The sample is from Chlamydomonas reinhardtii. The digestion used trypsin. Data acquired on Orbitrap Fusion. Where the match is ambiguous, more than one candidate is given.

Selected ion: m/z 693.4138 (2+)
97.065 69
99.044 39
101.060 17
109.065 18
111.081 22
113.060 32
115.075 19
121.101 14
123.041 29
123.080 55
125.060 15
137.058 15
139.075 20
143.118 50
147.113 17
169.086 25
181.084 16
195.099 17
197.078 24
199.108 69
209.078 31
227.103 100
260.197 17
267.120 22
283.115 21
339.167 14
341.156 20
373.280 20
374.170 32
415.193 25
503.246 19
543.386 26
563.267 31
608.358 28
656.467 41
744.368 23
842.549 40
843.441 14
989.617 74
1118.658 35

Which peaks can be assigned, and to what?
y8 989.617; a2 143.118; y6 656.467; y7 842.549; y9 1118.658; int(PEF) 374.170; y10++ 608.358; y5 543.386; int(PEFWLA) 744.368; y3 373.280; y1 147.113; y2 260.197; b7 843.441

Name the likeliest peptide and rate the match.
GIPEFWLAVLLK
Chance of being right: 0.99